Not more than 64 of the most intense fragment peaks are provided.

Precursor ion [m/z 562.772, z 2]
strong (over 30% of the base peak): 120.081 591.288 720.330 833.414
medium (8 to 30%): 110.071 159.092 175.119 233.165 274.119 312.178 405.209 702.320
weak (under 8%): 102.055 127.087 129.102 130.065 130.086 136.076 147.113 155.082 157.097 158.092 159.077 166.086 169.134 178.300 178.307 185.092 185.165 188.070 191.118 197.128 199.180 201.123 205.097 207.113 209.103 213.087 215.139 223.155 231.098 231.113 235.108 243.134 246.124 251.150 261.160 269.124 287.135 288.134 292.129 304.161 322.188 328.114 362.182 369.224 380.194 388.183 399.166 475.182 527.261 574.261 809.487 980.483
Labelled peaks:
m/z 175.12: y1 +R
m/z 304.16: y2 +E
m/z 591.29: y4 +WT
m/z 833.41: y6 +LE
m/z 980.48: y7 +F
m/z 292.13: b3 +GSF
m/z 405.21: b4 +L
m/z 720.33: b6 +EW
m/z 158.09: y1-NH3
m/z 287.14: y2-NH3
m/z 388.18: y3-NH3
m/z 574.26: y4-NH3
m/z 274.12: b3-H2O
m/z 702.32: b6-H2O
m/z 207.11: internal SF-CO
m/z 213.09: internal TE-H2O
m/z 215.14: internal LE-CO
m/z 231.10: internal TE
m/z 233.17: internal FL-CO
m/z 235.11: internal SF
m/z 243.13: internal LE
m/z 261.16: internal FL
m/z 288.13: internal WT
m/z 102.06: immonium E
m/z 120.08: immonium F
m/z 159.09: immonium W
Assignment: GSFLEWTER - 99%
Modifications: none; Matched intensity: 71%; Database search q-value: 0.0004; Protein's organism: Scylla paramamosain

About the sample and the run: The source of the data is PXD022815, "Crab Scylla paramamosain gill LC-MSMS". In terms of species, the sample is from Scylla paramamosain. Digestion: trypsin. For these measurements the instrument was Orbitrap Fusion Lumos and fragmentation was done by HCD.